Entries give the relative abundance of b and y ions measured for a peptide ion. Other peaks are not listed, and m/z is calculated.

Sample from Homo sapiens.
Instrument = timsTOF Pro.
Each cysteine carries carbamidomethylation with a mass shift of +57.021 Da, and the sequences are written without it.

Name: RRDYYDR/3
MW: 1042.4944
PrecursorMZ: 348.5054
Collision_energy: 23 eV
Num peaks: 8
290.146 73 y2
377.685 73 b5 2+
444.204 100 y6 2+
453.209 58 y3
591.300 21 b4
616.273 58 y4
731.299 85 y5
754.363 35 b5

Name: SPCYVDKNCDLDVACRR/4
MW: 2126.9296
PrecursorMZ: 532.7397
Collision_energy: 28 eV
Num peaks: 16
331.182 72 y5 2+
345.123 24 b3
445.237 49 y7 2+
502.751 73 y8 2+
508.186 21 b4
562.288 53 y4
582.766 26 y9 2+
639.788 23 y10 2+
661.356 41 y5
676.784 36 b11 2+
703.835 100 y11 2+
761.348 39 y12 2+
810.883 22 y13 2+
889.467 34 y7
892.414 37 y14 2+
1004.494 40 y8

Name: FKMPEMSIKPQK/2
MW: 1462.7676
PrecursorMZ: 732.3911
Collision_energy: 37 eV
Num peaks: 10
276.171 100 b2
372.224 52 y3
407.211 99 b3
500.319 98 y4
613.403 66 y5
831.476 11 y7
960.518 26 y8
1057.571 44 y9
1188.612 44 y10
1189.611 13 b10

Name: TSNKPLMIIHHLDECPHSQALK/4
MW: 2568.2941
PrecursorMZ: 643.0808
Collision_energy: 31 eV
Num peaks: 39
260.197 31 y2
303.130 13 b3
331.234 12 y3
386.705 34 b7 2+
390.722 59 y7 2+
431.225 36 b4
443.247 11 b8 2+
459.293 27 y4
470.737 14 y8 2+
528.278 14 b5
535.258 38 y9 2+
546.325 78 y5
568.318 47 b10 2+
592.772 52 y10 2+
636.848 24 b11 2+
641.362 35 b6
649.314 32 y11 2+
683.383 58 y6
693.390 15 b12 2+
717.843 100 y12 2+
750.903 23 b13 2+
772.402 47 b7
780.436 39 y7
786.373 85 y13 2+
815.424 23 b14 2+
842.915 49 y14 2+
885.486 36 b8
895.440 19 b15 2+
899.457 31 y15 2+
940.467 14 y8
964.977 52 y16 2+
998.570 6 b9
1012.496 33 b17 2+
1021.519 6 y17 2+
1069.510 12 y9
1070.046 33 y18 2+
1135.629 6 b10
1184.536 26 y10
1297.620 13 y11

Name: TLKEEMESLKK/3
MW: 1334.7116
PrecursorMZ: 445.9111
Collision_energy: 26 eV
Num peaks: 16
236.642 59 b4 2+
275.208 22 y2
388.292 27 y3
432.728 34 y7 2+
472.277 49 b4
475.324 100 y4
497.250 36 y8 2+
561.297 76 y9 2+
595.310 7 b10 2+
601.319 34 b5
604.366 92 y5
617.839 25 y10 2+
732.360 34 b6
735.407 38 y6
864.450 26 y7
993.492 49 y8

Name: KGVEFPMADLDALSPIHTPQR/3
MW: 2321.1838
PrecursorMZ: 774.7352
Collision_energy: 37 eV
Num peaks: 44
281.155 26 b5 2+
285.192 17 b3
303.178 10 y2
319.672 52 y5 2+
329.682 48 b6 2+
400.230 72 y3
414.235 27 b4
424.741 80 y7 2+
468.257 14 y8 2+
488.234 37 b9 2+
501.278 60 y4
524.799 46 y9 2+
544.776 22 b10 2+
560.317 23 y10 2+
561.303 79 b5
602.289 46 b11 2+
617.831 49 y11 2+
637.808 23 b12 2+
638.337 37 y5
658.356 31 b6
674.373 13 y12 2+
694.350 23 b13 2+
731.886 6 y13 2+
737.866 17 b14 2+
751.421 19 y6
767.405 40 y14 2+
789.396 29 b7
832.925 28 y15 2+
848.474 100 y7
860.433 32 b8
881.451 33 y16 2+
935.506 54 y8
954.985 26 y17 2+
961.988 36 b18 2+
975.460 44 b9
1019.507 50 y18 2+
1048.590 21 y9
1088.544 19 b10
1097.552 26 y20 2+
1119.627 13 y10
1203.571 56 b11
1274.609 6 b12
1387.693 17 b13
1474.725 13 b14

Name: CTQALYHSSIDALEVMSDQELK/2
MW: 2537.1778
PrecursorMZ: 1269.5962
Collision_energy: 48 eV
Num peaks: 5
390.144 23 b3
461.181 100 b4
517.298 52 y4
719.357 23 y6
850.398 52 y7

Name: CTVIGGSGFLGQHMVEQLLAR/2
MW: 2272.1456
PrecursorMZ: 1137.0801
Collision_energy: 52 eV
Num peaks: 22
246.156 20 y2
262.086 100 b2
359.240 32 y3
361.154 56 b3
472.324 90 y4
474.238 35 b4
531.260 22 b5
588.281 32 b6
600.383 33 y5
675.313 44 b7
729.425 69 y6
732.334 32 b8
828.494 48 y7
879.403 53 b9
959.534 20 y8
992.487 44 b10
1096.593 32 y9
1224.652 10 y10
1281.673 37 y11
1314.626 18 b13
1445.666 9 b14
1544.735 8 b15